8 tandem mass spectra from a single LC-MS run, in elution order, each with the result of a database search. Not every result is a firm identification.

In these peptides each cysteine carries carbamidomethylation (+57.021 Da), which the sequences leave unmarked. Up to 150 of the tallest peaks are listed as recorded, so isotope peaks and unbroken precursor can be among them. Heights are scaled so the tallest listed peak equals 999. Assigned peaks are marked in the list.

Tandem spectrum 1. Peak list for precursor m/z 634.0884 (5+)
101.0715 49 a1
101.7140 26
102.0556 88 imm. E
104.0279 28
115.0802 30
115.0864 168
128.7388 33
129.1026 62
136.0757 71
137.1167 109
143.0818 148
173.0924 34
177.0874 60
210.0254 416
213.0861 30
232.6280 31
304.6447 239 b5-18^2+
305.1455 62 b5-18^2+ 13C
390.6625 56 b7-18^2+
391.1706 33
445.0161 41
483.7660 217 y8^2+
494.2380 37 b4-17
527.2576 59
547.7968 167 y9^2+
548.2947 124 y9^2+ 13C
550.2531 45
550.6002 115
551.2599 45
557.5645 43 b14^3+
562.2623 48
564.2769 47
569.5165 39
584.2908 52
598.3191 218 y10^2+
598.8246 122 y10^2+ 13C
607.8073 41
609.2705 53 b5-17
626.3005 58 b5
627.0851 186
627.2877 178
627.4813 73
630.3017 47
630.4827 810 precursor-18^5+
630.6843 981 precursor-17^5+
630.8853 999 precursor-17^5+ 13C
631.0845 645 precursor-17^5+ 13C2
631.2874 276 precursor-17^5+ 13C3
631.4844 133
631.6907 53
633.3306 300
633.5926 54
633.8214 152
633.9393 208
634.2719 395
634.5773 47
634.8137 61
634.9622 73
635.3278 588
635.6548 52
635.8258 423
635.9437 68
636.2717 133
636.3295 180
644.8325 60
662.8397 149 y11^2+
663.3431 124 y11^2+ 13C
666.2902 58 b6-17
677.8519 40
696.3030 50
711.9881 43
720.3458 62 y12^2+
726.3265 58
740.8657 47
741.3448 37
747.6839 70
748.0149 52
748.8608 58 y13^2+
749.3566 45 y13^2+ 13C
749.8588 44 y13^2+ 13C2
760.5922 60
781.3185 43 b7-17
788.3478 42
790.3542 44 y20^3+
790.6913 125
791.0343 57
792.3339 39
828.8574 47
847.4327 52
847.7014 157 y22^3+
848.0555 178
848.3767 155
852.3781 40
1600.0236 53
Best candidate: QPREDGN[Deamidated]EEDKENQGDETQGQQPPQRR
Match confidence: 50%
Alternatives: Q[Deamidated]PREDGNEEDKENQGDETQGQQPPQRR, 10%; QPREDGNEEDKENQ[Deamidated]GDETQGQQPPQRR, 10%; QPREDGNEEDKEN[Deamidated]QGDETQGQQPPQRR, 10%; other, 20%

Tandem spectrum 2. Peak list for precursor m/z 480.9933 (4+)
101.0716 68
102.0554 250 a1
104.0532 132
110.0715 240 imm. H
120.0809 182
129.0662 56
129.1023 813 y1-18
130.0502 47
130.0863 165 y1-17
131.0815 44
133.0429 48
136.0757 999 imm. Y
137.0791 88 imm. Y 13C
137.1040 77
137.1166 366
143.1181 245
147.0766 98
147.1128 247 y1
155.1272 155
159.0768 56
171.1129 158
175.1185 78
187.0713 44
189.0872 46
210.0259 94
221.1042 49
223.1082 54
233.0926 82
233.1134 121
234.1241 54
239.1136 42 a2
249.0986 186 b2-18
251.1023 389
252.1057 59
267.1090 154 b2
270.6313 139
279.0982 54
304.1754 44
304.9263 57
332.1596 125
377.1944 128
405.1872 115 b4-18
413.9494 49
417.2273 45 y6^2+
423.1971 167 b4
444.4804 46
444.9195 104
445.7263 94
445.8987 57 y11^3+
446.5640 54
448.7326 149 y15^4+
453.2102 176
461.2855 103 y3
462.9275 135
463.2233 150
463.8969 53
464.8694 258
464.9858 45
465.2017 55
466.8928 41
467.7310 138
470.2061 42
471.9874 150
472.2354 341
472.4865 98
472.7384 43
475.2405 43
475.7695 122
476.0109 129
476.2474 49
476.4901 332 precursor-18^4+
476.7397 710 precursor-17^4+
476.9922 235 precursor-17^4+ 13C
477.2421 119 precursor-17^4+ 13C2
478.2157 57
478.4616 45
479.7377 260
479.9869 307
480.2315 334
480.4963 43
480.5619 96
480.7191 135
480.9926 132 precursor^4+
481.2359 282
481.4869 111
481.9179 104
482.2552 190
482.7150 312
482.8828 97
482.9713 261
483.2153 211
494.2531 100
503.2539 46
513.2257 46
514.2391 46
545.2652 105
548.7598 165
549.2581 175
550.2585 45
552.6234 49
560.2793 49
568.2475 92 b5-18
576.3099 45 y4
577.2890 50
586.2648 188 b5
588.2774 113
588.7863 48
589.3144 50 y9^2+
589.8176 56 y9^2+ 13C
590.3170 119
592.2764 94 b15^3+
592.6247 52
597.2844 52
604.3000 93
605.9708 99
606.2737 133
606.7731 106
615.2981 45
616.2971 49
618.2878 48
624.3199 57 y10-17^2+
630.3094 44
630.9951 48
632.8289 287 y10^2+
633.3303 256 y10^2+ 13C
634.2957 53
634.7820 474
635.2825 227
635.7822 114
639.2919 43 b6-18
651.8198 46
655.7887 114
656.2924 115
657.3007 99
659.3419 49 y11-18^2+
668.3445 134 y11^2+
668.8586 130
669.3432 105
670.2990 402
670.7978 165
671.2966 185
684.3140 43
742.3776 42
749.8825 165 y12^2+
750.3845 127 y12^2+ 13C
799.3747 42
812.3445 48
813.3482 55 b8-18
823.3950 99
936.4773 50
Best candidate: EHGVYASSKEEKDWKK
Match confidence: 90%
Formula: C85H129N23O28 | Precursor error: +3.3 ppm | Order taken from the database: G3-V4, S8-E10, E11-K12, W14-K15

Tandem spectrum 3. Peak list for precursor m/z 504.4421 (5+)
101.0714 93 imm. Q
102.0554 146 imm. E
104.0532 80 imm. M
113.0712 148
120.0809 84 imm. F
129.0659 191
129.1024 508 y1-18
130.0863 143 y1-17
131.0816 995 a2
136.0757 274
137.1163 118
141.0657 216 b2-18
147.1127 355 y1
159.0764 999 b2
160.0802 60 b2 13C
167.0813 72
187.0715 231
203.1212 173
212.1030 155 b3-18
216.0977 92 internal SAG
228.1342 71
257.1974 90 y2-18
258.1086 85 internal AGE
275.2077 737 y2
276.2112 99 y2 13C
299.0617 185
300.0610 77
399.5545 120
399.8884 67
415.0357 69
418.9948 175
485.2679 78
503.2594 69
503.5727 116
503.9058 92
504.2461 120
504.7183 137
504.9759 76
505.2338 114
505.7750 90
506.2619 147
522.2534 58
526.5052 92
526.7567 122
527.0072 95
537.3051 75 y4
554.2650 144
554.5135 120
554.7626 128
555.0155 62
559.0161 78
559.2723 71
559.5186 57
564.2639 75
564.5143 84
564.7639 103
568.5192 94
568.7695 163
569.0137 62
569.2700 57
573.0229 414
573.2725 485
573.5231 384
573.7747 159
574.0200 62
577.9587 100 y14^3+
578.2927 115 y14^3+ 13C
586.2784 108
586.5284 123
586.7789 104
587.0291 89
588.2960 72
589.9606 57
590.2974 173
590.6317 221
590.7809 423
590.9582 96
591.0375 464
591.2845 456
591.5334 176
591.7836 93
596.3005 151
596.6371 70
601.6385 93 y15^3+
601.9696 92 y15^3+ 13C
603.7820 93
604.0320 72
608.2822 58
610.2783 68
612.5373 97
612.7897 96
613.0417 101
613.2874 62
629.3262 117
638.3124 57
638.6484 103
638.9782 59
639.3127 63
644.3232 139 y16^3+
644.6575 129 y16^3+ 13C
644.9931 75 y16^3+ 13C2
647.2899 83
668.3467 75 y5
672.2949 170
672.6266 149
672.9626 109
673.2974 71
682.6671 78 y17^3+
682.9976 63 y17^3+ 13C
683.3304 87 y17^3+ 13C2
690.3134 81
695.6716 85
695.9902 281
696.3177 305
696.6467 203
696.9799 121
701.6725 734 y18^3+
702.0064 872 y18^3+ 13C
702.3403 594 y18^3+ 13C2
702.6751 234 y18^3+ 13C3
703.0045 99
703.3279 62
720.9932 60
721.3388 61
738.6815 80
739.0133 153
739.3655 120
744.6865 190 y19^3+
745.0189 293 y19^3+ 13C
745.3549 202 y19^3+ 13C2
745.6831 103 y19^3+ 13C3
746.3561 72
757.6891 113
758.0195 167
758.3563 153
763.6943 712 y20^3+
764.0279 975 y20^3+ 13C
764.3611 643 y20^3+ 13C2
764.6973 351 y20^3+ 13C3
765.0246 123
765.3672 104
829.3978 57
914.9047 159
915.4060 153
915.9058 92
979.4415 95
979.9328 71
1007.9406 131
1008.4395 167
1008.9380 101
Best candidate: ASAGEGDQAHREQGKEQAMFDKK
Match confidence: 99%
Formula: C103H164N34O38S | Precursor error: +3.0 ppm | Order taken from the database: A1-S2, H10-A18, F20-D21

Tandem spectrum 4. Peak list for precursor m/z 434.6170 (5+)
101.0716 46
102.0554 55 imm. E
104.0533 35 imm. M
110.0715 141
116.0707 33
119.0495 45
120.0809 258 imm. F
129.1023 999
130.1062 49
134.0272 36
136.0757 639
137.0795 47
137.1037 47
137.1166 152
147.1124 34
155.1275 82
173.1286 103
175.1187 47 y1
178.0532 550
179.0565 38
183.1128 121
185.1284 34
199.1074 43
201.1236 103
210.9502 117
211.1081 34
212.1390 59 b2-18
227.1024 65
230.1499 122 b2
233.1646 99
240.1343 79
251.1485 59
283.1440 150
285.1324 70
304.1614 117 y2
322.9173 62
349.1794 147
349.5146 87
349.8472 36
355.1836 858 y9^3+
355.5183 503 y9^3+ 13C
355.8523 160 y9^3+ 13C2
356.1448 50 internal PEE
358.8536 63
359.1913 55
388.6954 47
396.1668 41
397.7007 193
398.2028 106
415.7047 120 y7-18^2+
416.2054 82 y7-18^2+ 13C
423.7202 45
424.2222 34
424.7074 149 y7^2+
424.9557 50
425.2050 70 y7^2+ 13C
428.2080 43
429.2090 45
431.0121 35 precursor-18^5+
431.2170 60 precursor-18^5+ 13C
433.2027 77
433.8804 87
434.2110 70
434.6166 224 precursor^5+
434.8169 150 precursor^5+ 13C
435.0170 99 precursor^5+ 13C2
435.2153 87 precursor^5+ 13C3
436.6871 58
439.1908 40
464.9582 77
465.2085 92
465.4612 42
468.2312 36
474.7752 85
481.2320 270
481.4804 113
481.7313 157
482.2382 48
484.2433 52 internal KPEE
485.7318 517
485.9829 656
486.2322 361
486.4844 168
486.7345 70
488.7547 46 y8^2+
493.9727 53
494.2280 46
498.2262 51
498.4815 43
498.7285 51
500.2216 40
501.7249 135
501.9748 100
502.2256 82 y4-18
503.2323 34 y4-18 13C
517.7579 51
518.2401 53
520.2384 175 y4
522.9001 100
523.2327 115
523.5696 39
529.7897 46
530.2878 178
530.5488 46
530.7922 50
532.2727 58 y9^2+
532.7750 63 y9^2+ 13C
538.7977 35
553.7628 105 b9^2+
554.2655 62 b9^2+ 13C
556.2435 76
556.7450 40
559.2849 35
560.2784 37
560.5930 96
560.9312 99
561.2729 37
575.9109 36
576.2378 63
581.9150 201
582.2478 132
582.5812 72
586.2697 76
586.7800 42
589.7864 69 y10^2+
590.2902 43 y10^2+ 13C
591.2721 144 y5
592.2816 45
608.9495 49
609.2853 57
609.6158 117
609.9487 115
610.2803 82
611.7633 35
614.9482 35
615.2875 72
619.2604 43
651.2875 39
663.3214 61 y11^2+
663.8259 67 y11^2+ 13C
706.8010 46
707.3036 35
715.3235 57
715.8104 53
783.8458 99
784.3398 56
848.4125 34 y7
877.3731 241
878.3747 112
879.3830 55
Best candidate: TKPEEKMFDSKEKASEER
Match confidence: 99%
Formula: C91H149N25O34S | Precursor error: +3.1 ppm | Order taken from the database: T1-K2, P3-M7, E12-K13, S15-E16

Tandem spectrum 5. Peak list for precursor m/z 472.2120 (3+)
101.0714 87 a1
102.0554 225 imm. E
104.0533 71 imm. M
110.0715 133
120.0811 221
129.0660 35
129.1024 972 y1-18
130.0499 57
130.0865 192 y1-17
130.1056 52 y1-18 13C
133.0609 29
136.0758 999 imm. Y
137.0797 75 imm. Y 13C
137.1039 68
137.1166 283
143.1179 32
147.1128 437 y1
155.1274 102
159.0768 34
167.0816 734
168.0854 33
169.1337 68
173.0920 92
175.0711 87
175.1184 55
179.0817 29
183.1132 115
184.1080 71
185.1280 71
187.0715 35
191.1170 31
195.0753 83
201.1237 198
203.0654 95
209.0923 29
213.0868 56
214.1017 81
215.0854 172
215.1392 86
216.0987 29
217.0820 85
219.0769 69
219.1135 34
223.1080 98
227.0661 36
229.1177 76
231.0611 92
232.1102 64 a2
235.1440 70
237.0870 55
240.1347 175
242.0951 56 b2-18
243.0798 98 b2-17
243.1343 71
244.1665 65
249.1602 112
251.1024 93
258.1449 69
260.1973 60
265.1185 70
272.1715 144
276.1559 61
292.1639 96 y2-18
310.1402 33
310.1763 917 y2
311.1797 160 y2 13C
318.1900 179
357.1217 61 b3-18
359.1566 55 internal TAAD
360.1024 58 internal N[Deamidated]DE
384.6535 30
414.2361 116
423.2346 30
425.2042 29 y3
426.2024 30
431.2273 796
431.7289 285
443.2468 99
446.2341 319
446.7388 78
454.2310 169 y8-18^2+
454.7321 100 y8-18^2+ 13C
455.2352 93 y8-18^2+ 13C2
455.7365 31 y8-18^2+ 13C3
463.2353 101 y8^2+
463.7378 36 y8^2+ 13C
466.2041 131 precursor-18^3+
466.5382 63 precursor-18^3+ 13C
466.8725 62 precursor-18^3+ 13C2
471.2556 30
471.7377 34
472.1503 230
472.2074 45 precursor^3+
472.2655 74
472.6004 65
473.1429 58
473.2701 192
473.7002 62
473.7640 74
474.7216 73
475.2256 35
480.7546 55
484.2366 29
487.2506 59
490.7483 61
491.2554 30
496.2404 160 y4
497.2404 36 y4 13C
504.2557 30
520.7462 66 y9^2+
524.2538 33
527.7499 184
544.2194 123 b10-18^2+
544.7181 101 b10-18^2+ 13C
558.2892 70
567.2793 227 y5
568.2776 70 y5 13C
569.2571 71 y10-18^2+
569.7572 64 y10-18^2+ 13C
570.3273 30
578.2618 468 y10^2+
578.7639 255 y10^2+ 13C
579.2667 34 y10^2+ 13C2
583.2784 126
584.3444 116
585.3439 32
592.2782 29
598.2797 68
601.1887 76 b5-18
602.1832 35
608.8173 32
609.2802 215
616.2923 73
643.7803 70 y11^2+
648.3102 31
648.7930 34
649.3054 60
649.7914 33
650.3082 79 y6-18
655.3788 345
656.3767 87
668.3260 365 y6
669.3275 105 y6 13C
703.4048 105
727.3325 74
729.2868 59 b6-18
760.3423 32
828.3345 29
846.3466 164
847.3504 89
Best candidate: QMN[Deamidated]DEKTAADYK
Match confidence: 99%
Formula: C58H91N15O24S | Precursor error: +4.2 ppm | Order taken from the database: E5-K6

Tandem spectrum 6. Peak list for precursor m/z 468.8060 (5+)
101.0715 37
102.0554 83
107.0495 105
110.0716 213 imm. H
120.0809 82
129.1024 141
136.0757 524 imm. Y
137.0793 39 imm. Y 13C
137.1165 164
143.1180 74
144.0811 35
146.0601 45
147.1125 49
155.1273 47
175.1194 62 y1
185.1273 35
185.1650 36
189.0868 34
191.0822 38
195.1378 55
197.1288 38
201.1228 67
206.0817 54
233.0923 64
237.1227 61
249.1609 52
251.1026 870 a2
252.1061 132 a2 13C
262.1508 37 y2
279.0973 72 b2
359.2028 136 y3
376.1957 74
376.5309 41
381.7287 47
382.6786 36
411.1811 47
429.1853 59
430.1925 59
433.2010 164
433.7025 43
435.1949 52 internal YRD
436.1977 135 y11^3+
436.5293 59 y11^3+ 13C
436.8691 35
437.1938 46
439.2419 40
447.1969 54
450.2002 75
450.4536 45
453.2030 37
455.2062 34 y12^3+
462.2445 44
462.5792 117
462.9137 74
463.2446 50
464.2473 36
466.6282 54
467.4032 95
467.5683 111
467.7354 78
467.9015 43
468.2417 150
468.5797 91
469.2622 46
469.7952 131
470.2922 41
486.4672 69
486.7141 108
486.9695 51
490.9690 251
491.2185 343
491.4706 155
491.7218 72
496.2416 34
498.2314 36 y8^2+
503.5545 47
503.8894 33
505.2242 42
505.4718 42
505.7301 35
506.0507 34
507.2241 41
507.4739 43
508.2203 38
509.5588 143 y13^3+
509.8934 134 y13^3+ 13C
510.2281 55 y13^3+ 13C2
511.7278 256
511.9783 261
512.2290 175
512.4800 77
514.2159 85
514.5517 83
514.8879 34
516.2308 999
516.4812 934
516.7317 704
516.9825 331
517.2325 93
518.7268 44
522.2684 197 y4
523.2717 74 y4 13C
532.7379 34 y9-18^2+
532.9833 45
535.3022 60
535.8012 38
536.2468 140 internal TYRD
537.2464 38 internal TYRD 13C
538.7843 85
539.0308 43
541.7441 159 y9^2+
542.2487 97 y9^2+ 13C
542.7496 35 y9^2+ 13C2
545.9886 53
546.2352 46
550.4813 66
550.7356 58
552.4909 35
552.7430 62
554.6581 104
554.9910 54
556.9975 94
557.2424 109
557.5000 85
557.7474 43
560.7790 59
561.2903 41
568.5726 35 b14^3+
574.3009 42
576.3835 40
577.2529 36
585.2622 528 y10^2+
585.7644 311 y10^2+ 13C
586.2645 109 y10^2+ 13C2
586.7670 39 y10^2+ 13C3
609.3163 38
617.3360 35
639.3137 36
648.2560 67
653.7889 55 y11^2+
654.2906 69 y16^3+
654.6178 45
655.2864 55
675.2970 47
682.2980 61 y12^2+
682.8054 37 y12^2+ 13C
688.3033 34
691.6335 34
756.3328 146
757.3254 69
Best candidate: DYTYRDYGHSSSRDDYPSR
Match confidence: 99%
Formula: C99H138N30O37 | Precursor error: +4.1 ppm | Order taken from the database: D1-Y2, Y4-D6, S12-D14

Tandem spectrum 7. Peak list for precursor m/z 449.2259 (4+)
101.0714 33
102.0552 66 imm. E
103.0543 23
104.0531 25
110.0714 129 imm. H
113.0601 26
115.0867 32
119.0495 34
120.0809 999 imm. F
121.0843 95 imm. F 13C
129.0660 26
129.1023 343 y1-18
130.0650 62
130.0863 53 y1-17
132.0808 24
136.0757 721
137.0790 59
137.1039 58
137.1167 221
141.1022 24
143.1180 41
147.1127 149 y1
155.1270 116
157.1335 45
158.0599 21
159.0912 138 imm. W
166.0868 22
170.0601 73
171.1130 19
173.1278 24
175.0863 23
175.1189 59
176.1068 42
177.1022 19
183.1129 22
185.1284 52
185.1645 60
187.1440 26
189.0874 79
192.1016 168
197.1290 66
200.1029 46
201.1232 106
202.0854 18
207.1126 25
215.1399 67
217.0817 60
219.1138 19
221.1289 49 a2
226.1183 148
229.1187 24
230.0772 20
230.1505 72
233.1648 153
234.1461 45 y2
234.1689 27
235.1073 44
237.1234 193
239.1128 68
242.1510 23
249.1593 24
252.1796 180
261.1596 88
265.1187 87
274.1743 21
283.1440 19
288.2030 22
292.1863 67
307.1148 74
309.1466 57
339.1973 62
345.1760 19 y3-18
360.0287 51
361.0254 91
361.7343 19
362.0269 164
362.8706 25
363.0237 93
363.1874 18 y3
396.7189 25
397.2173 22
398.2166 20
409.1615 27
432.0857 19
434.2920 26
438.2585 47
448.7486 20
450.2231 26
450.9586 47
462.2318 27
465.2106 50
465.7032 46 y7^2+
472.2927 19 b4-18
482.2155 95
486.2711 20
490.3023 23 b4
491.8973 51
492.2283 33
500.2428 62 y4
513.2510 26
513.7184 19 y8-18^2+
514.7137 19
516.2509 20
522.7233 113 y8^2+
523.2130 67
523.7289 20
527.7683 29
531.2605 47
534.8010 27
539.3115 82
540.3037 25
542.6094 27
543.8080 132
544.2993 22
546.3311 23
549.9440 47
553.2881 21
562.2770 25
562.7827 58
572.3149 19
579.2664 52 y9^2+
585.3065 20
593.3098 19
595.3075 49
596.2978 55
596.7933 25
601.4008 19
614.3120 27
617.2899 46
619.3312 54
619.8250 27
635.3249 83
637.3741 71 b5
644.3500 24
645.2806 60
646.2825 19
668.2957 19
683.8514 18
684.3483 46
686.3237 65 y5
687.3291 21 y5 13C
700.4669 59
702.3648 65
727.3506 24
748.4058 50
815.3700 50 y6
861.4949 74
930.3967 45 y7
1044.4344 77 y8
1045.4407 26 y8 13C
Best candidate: FTKIFINN[Deamidated]EWHESK
Match confidence: 80%
Alternatives: FTKIFIN[Deamidated]NEWHESK, 10%

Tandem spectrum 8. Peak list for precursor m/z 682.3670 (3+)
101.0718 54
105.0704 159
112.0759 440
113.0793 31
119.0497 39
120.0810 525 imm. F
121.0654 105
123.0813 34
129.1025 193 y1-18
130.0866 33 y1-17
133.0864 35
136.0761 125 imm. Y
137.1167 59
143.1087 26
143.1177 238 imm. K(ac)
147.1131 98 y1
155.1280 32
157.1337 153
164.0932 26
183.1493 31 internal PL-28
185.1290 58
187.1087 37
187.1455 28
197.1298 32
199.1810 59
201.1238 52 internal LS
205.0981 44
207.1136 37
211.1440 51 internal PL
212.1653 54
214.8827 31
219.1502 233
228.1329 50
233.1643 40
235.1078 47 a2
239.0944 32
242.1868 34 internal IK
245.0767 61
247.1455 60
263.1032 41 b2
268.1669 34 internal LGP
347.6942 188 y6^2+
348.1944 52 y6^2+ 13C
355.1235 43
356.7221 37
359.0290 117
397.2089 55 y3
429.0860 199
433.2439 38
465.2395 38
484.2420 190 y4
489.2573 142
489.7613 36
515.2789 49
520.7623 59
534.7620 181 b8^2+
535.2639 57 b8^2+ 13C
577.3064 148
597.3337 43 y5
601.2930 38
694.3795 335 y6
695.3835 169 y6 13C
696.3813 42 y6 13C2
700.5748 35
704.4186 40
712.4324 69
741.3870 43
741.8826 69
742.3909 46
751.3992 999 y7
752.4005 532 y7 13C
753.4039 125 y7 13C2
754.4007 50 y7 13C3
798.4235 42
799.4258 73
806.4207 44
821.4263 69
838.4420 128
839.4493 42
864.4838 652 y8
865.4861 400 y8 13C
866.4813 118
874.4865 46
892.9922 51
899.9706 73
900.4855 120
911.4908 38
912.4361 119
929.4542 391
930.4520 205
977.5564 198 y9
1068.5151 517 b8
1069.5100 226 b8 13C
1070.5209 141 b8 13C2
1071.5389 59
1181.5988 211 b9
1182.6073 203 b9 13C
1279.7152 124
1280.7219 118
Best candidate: FDIKSFCK[Acetyl]ILGPLSYSK
Match confidence: 50%
Alternatives: [Acetyl]-FDIKSFCKILGPLSYSK, 50%

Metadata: Sample origin: Homo sapiens. Sample details: material: FFPE prostate tissue; extract: whole cell protein extract; method: super-SILAC spike-in, SAX fractionation, Q Exactive. Digestion: trypsin. These are HCD spectra.